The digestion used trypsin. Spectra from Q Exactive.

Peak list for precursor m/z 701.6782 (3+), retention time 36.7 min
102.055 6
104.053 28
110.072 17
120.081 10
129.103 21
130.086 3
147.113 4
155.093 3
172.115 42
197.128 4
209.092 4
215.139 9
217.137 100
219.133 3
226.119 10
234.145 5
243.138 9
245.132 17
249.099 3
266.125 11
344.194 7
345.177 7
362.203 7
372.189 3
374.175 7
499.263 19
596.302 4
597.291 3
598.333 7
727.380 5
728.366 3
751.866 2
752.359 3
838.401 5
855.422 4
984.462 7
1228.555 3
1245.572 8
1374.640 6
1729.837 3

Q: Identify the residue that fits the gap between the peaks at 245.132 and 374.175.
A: Subtraction gives 129.043, which matches the residue mass of glutamate (E) (129.043).

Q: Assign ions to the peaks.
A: [(147.113, "y1 +K"), (234.145, "y2 +S"), (362.203, "y3 +Q"), (499.263, "y4 +H"), (598.333, "y5 +V"), (727.380, "y6 +E"), (855.422, "y7 +Q"), (984.462, "y8 +E"), (1245.572, "y10 +NF"), (1374.640, "y11 +E"), (751.866, "y12++ +K"), (1729.837, "y14 +LN"), (245.132, "b2 +MI"), (374.175, "b3 +E"), (129.103, "y1-H2O"), (130.086, "y1-NH3"), (344.194, "y3-H2O"), (345.177, "y3-NH3"), (838.401, "y7-NH3"), (1228.555, "y10-NH3"), (217.137, "a2"), (266.125, "int. HQ"), (372.189, "int. NKE"), (102.055, "imm E"), (104.053, "imm M"), (110.072, "imm H"), (120.081, "imm F")]

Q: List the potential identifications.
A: MIELNKENFEQEVHQSK - 99%

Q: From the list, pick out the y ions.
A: y1, y2, y3, y4, y5, y6, y7, y8, y10, y11, y12 and y14.